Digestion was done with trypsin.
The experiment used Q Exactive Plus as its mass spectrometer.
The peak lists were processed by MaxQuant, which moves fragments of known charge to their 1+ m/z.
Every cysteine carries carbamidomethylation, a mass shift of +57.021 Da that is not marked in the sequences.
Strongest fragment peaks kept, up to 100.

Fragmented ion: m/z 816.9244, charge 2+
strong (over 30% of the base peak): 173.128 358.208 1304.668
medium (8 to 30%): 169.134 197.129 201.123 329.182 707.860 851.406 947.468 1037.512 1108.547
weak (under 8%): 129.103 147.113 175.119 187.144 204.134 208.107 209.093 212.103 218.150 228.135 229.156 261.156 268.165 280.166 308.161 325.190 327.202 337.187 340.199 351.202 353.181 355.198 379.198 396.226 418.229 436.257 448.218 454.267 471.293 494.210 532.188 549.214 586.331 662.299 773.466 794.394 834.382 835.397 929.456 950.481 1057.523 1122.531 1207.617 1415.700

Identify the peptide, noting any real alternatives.
TVQPVASVGCYIPGGK
Match confidence: firm

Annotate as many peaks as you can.
358.208,y4
1304.668,y13
173.128,a2
201.123,b2
851.406,y8
329.182,b3
1037.512,y10
1108.547,y11
169.134,int PV-CO
707.860,y14-H2O(2+)
197.129,int PV
268.165,int PVA
129.103,y1-H2O
834.382,y8-NH3
204.134,y2
950.481,y9
228.135,int VQ
471.293,y5
325.190,int VQP
212.103,int PGG
355.198,int PVAS
261.156,y3
794.394,y7
340.199,y4-H2O
454.267,y5-NH3
1415.700,y14-NH3
396.226,int QPVA
147.113,y1
1207.617,y12
494.210,int GCYI

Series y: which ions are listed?
y1, y2, y3, y4, y5, y7, y8, y9, y10, y11, y12 and y13.

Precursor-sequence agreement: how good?
Theoretical m/z 816.9243; mass error +0.1 ppm.